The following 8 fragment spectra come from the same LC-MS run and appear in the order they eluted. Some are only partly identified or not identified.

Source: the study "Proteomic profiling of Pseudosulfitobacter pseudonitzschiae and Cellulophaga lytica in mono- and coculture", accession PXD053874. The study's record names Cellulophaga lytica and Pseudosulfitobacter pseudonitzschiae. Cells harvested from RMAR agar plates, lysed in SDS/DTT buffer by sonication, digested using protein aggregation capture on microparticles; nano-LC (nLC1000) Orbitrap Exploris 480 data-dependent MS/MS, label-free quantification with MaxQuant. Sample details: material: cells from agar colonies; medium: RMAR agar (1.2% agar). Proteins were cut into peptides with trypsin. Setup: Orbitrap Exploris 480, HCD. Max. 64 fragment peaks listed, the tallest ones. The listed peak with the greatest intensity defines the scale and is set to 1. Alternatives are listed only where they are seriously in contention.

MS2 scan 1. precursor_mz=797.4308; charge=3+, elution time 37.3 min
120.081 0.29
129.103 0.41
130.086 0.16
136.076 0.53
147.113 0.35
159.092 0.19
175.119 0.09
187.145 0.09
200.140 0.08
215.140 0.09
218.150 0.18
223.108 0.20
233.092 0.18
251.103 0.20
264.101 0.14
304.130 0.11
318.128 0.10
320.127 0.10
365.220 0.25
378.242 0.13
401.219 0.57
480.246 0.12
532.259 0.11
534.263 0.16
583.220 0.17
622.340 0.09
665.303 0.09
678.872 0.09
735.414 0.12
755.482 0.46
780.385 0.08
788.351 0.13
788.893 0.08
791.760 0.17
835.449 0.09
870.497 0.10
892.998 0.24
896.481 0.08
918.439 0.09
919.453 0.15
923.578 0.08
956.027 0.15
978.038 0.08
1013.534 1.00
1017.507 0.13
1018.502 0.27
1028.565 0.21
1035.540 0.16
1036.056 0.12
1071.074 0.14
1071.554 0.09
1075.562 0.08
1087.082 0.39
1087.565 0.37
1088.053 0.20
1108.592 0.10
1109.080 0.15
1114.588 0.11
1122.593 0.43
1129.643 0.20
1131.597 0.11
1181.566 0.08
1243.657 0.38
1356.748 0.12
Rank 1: YSANGITDVLINTGTDPELLKR - fairly confident
Modifications: none
Theoretical neutral mass: 2389.2489 Da
Cleavages seen: 11 of 21
From protein: Glycosyl hydrolase-like 10 domain-containing protein (Celly_2336, F0RGV1)
Peak assignments:
175.119 → y(1)
755.482 → y(6)
378.242 → y(6)^2+
870.497 → y(7)
1028.565 → y(9)
1129.643 → y(10)
1243.657 → y(11)
622.340 → y(11)^2+
1356.748 → y(12)
678.872 → y(12)^2+
735.414 → y(13)^2+
892.998 → y(16)^2+
978.038 → y(18)^2+
251.103 → b(2)
1108.592 → b(21)^2+
200.140 → y(3)-NH3^2+
233.092 → b(2)-H2O
304.130 → b(3)-H2O
1017.507 → b(10)-NH3
223.108 → a(2)
791.760 → prec-NH3^3+
136.076 → Y immonium

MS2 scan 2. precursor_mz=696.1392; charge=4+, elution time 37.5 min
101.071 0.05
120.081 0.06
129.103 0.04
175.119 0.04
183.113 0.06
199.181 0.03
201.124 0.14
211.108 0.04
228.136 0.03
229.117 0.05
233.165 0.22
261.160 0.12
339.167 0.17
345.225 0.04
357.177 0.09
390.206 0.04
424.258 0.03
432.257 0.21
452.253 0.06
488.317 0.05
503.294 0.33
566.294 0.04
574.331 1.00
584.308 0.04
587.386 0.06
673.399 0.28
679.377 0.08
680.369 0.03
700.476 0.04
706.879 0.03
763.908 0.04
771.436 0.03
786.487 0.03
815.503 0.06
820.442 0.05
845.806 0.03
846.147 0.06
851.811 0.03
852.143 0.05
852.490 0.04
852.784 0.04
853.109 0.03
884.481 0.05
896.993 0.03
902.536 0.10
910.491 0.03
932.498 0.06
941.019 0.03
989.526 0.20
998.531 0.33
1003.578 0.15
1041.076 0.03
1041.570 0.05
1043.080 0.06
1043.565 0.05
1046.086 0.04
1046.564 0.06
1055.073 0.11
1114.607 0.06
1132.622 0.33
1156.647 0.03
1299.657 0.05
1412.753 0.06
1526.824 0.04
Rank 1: EVQINIFEIKRPEVDANLVAASVAR - confident
Modifications: none
Theoretical neutral mass: 2780.5185 Da
Cleavages seen: 12 of 24
From protein: Small ribosomal subunit protein uS3 (rpsC, F0REZ8)
Peak assignments:
175.119 → y(1)
345.225 → y(3)
432.257 → y(4)
503.294 → y(5)
574.331 → y(6)
673.399 → y(7)
786.487 → y(8)
1043.080 → y(19)^2+
1156.647 → y(21)^2+
771.436 → y(21)^3+
851.811 → y(23)^3+
229.117 → b(2)
357.177 → b(3)
584.308 → b(5)
998.531 → b(17)^2+
1055.073 → b(18)^2+
211.108 → b(2)-H2O
339.167 → b(3)-H2O
452.253 → b(4)-H2O
566.294 → b(5)-H2O
679.377 → b(6)-H2O
680.369 → b(6)-NH3
896.993 → b(15)-H2O^2+
932.498 → b(16)-H2O^2+
989.526 → b(17)-H2O^2+
1046.564 → b(18)-NH3^2+
201.124 → a(2)
228.136 → int VQ
233.165 → int IF-CO
261.160 → int IF
390.206 → int IFE
101.071 → Q immonium
120.081 → F immonium
852.143 → y(23)^3+ isotope

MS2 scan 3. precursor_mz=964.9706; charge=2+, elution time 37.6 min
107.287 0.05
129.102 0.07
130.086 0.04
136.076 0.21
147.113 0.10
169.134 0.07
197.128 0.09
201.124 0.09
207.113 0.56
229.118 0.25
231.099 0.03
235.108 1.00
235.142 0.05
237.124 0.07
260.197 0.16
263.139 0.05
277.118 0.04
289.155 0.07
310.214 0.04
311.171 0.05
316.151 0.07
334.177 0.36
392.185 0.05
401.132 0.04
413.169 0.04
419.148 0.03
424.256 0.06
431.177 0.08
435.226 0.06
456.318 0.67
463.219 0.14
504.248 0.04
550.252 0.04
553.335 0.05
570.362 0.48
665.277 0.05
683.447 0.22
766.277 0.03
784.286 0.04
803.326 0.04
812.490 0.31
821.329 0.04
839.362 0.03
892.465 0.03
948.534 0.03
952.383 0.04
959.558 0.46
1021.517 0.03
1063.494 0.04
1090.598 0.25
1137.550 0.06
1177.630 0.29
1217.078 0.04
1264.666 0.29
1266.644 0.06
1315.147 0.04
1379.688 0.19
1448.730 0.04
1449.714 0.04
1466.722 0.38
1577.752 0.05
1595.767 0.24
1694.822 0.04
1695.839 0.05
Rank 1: AYVESDSSMFEINPVLK - confident
Modifications: none
Theoretical neutral mass: 1927.9237 Da
Cleavages seen: 14 of 16
From protein: Succinate--CoA ligase [ADP-forming] subunit beta (sucC, F0RFX9)
Peak assignments:
147.113 → y(1)
260.197 → y(2)
456.318 → y(4)
570.362 → y(5)
683.447 → y(6)
812.490 → y(7)
959.558 → y(8)
1090.598 → y(9)
1177.630 → y(10)
1264.666 → y(11)
1379.688 → y(12)
1466.722 → y(13)
1595.767 → y(14)
1694.822 → y(15)
235.108 → b(2)
334.177 → b(3)
463.219 → b(4)
550.252 → b(5)
665.277 → b(6)
129.102 → y(1)-H2O
130.086 → y(1)-NH3
553.335 → y(5)-NH3
1577.752 → y(14)-H2O
821.329 → b(8)-H2O
207.113 → a(2)
435.226 → a(4)
169.134 → int PV-CO
197.128 → int PV
201.124 → int VE-CO
229.118 → int VE
263.139 → int YV
277.118 → int FE
310.214 → int PVL
311.171 → int NPV
316.151 → int VES
392.185 → int YVE
424.256 → int INPV
431.177 → int VESD
504.248 → int FEIN
136.076 → Y immonium
1695.839 → y(15) isotope

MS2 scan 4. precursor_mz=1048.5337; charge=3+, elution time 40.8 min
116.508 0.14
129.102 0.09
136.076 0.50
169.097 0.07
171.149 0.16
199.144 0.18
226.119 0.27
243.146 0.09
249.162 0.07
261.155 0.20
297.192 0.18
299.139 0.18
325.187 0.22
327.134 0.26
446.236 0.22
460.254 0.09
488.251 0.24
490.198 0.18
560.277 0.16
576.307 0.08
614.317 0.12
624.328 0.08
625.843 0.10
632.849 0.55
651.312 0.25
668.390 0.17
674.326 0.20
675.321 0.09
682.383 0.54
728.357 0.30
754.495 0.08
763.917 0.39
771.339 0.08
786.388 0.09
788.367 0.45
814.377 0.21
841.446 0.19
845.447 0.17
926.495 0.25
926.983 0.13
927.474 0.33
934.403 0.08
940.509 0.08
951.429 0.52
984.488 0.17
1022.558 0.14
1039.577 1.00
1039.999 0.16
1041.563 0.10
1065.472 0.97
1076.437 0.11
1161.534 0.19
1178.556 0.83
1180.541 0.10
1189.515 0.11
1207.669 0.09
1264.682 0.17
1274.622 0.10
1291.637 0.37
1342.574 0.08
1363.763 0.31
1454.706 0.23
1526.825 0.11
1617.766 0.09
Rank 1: VVINKNEELPAGVYYYIINYNNNGQNK - confident
Modifications: none
Theoretical neutral mass: 3142.5724 Da
Cleavages seen: 17 of 26
From protein: Conserved repeat domain protein (Celly_0085, F0RFW0)
Peak assignments:
261.155 → y(2)
446.236 → y(4)
560.277 → y(5)
674.326 → y(6)
788.367 → y(7)
951.429 → y(8)
1065.472 → y(9)
1178.556 → y(10)
1291.637 → y(11)
1454.706 → y(12)
1617.766 → y(13)
199.144 → b(2)
926.495 → b(8)
1039.577 → b(9)
1207.669 → b(11)
1264.682 → b(12)
632.849 → b(12)^2+
1363.763 → b(13)
682.383 → b(13)^2+
1526.825 → b(14)
763.917 → b(14)^2+
845.447 → b(15)^2+
926.983 → b(16)^2+
129.102 → y(1)-H2O
243.146 → y(2)-H2O
771.339 → y(7)-NH3
934.403 → y(8)-NH3
1161.534 → y(10)-NH3
1274.622 → y(11)-NH3
1022.558 → b(9)-NH3
171.149 → a(2)
169.097 → int PA
226.119 → int PAG
299.139 → int YY-CO
325.187 → int PAGV
327.134 → int YY
488.251 → int PAGVY
490.198 → int YYY
651.312 → int PAGVYY
136.076 → Y immonium

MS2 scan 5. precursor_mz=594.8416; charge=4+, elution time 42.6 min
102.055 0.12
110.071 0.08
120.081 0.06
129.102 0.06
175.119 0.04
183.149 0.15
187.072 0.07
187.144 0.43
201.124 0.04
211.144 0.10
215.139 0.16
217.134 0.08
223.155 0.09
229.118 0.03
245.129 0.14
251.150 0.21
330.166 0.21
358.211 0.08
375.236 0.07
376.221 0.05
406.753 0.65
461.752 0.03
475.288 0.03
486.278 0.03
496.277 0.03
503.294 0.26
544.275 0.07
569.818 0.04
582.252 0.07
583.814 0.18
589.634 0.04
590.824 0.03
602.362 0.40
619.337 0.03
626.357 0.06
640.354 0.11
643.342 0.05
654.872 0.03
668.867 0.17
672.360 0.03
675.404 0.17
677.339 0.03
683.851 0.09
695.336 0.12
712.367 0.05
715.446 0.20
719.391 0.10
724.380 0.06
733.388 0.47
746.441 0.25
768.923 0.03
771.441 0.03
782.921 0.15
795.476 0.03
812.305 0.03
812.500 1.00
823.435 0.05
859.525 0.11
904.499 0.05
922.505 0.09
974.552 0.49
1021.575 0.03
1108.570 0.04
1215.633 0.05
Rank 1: HLSEDLKVPFLGEVPLVQSIR - confident
Modifications: none
Theoretical neutral mass: 2375.3213 Da
Cleavages seen: 15 of 20
From protein: Iron-sulfur cluster carrier protein (Celly_0881, F0RD26)
Peak assignments:
175.119 → y(1)
375.236 → y(3)
503.294 → y(4)
602.362 → y(5)
715.446 → y(6)
812.500 → y(7)
406.753 → y(7)^2+
251.150 → b(2)
582.252 → b(5)
695.336 → b(6)
823.435 → b(7)
922.505 → b(8)
461.752 → b(8)^2+
583.814 → b(10)^2+
640.354 → b(11)^2+
668.867 → b(12)^2+
733.388 → b(13)^2+
782.921 → b(14)^2+
358.211 → y(3)-NH3
795.476 → y(7)-NH3
724.380 → b(13)-H2O^2+
223.155 → a(2)
183.149 → int PL-CO
187.072 → int GE
201.124 → int LS
211.144 → int PL
217.134 → int PF-CO
229.118 → int DL
245.129 → int PF
330.166 → int LSE
544.275 → int PFLGE
643.342 → int PFLGEV
102.055 → E immonium
110.071 → H immonium
120.081 → F immonium

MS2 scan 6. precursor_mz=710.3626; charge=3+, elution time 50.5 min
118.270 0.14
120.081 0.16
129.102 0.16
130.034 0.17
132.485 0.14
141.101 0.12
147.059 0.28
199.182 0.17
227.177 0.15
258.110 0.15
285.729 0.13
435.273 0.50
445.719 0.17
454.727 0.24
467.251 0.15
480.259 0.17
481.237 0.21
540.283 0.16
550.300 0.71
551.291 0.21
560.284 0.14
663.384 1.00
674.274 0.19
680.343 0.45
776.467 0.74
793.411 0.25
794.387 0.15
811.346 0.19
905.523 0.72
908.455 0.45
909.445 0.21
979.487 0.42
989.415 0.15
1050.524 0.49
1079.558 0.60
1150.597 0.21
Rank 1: TIHQAEIDAAC[+71.0371]ELIDFLR - fairly confident
From protein: L-glutamate gamma-semialdehyde dehydrogenase (Celly_0635, F0RB68)
Peak assignments:
435.273 → y(3)
550.300 → y(4)
663.384 → y(5)
776.467 → y(6)
905.523 → y(7)
1079.558 → y(8)
540.283 → y(8)^2+
1150.597 → y(9)
480.259 → b(4)
551.291 → b(5)
680.343 → b(6)
908.455 → b(8)
454.727 → b(8)^2+
979.487 → b(9)
1050.524 → b(10)
445.719 → b(8)-H2O^2+
481.237 → b(9)-H2O^2+
199.182 → int LI-CO
227.177 → int LI
258.110 → int DAA
120.081 → F immonium

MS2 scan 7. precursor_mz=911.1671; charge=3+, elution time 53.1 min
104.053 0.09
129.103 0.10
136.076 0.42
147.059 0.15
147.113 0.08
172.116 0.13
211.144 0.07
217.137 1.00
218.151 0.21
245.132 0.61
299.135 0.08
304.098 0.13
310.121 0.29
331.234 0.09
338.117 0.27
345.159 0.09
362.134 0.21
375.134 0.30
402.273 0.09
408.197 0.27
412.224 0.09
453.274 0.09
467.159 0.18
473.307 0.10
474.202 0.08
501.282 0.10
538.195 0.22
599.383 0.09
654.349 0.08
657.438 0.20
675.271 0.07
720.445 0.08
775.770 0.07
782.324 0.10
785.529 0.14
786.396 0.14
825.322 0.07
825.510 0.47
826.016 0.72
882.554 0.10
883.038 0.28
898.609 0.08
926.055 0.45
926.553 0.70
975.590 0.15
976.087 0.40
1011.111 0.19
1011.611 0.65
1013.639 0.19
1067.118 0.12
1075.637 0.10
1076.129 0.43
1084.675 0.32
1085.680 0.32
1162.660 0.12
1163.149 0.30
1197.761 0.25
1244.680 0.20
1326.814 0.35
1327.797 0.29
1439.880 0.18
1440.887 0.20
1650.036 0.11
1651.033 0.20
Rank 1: MIYC[+71.0371]EAVSNPLLEIADIKALAALAK - fairly confident
From protein: Cystathionine gamma-lyase (Celly_3025, F0RCW0)
Peak assignments:
147.113 → y(1)
218.151 → y(2)
331.234 → y(3)
402.273 → y(4)
473.307 → y(5)
657.438 → y(7)
785.529 → y(8)
898.609 → y(9)
1013.639 → y(10)
1084.675 → y(11)
1197.761 → y(12)
599.383 → y(12)^2+
1326.814 → y(13)
1439.880 → y(14)
720.445 → y(14)^2+
1650.036 → y(16)
825.510 → y(16)^2+
926.055 → y(18)^2+
975.590 → y(19)^2+
1011.111 → y(20)^2+
1075.637 → y(21)^2+
1162.660 → y(22)^2+
245.132 → b(2)
408.197 → b(3)
782.324 → b(6)
129.103 → y(1)-H2O
1067.118 → y(21)-NH3^2+
217.137 → a(2)
211.144 → int PL
299.135 → int SNP
304.098 → int C[+71.0371]E
310.121 → int YC[+71.0371]-CO
338.117 → int YC[+71.0371]
375.134 → int C[+71.0371]EA
412.224 → int SNPL
453.274 → int PLLE
467.159 → int YC[+71.0371]E
474.202 → int C[+71.0371]EAV
538.195 → int YC[+71.0371]EA
104.053 → M immonium
136.076 → Y immonium
826.016 → y(16)^2+ isotope
926.553 → y(18)^2+ isotope
1085.680 → y(11) isotope
1440.887 → y(14) isotope
1651.033 → y(16) isotope

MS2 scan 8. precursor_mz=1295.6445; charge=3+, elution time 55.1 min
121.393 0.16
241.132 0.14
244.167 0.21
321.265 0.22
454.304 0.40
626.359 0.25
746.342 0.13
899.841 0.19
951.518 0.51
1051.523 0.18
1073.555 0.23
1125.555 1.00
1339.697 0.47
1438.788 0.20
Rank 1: FGTTQTNPIIDLINDTSNTVDGEVTIC[+71.0371]PIDGDPLPK - tentative
Peak assignments:
244.167 → y(2)
454.304 → y(4)
626.359 → y(6)
951.518 → y(9)
1125.555 → y(10)
1339.697 → y(12)
1438.788 → y(13)
1073.555 → b(10)